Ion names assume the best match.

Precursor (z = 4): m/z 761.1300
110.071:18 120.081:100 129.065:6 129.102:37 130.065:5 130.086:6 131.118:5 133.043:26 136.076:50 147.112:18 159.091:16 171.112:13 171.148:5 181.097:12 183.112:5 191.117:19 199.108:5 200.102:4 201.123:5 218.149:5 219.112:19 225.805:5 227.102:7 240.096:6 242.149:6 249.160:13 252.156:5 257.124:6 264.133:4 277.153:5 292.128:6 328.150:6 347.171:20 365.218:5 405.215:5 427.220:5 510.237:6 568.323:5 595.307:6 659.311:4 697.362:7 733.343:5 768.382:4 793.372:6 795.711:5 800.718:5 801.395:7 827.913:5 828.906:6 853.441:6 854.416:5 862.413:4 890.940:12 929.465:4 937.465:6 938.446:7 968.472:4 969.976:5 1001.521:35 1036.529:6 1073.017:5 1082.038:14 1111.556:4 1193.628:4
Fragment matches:
| m/z | ion |
|---|---|
| 110.071 | Imm-H |
| 120.081 | Imm-F |
| 129.102 | y1-H2O |
| 130.086 | y1-NH3 |
| 133.043 | Imm-C(cam) |
| 136.076 | Imm-Y |
| 147.112 | y1 |
| 183.112 | y3++ |
| 191.117 | a2 |
| 200.102 | internal AQ |
| 201.123 | y2-NH3 |
| 218.149 | y2 |
| 219.112 | b2 |
| 242.149 | internal LQ |
| 249.160 | internal YL-CO |
| 257.124 | internal QQ |
| 264.133 | internal QY-CO |
| 277.153 | internal YL |
| 292.128 | internal QY |
| 347.171 | b3 |
| 365.218 | y3 |
| 405.215 | internal QYL |
| 510.237 | b4 |
| 595.307 | y5 |
| 862.413 | b7-NH3 |
| 937.465 | y8 |
| 1001.521 | y17++ |
| 1036.529 | y9 |
| 1073.017 | y18-NH3++ |
Peptide call: FAQYLQQC(cam)PFEDHVKLVNEVTEFAK selected as M+1
Confidence: 90%
Chemical formula: C139H206N34O41S
Theoretical neutral mass: 3039.4800 Da

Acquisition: Taxon: Homo sapiens. Recorded for this sample: material: urine; clinical group: healthy; extract: protein fraction (ultrafiltration retentate, digested); fraction: fraction 7-9; method: LC-MS/MS, Q Exactive. Fragmentation mode: HCD.